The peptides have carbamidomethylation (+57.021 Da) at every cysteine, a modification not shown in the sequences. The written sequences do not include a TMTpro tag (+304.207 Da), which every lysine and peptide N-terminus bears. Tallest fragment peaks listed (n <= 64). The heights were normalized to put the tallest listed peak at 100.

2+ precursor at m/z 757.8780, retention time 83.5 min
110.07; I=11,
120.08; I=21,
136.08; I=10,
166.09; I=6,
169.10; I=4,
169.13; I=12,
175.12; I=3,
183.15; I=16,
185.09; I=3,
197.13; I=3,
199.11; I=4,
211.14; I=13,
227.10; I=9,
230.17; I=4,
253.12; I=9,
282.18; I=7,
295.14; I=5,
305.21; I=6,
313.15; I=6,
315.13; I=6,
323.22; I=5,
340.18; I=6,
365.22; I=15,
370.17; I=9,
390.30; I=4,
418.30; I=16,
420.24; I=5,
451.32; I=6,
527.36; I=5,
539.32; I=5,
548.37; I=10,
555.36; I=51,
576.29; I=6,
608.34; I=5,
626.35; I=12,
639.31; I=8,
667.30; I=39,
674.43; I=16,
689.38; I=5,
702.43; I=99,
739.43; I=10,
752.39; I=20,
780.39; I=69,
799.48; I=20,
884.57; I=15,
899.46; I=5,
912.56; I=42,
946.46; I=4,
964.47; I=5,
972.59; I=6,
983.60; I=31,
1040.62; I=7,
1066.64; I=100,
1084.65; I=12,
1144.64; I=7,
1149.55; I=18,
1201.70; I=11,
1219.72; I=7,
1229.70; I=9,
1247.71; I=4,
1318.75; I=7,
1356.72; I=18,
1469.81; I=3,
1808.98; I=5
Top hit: DSCLPSQGLSF (prob. 99%)
Modifications: only the fixed ones; Theoretical neutral mass: 1513.7407 Da; Backbone bonds with an ion: 7 of 10; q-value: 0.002; Organism: Rattus norvegicus; Observed mass: 1513.741 Da; Order not fixed by the main ion series: S2-C3, P5-S6, Q7-G8
Labelled peaks: y1 +F = 166.09, y2 +S = 253.12, b1 +D = 420.24, b3 +SC = 667.30, b4 +L = 780.39, b6 +PS = 964.47, b8 +QG = 1149.55, b6-H2O = 946.46, a3 = 639.31, a4 = 752.39, imm(F) = 120.08, cleaved tag = 305.21

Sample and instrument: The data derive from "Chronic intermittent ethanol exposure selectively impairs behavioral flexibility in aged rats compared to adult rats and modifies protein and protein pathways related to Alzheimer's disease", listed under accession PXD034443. The biological material was derived from Rattus norvegicus. Recorded for this sample: material: hippocampus; time: aged (70 weeks old at start); tmt mix: ethanol gavage and water gavage rats; fraction: 20. The proteins had been digested by trypsin. What were the spectra measured on? Q Exactive HF.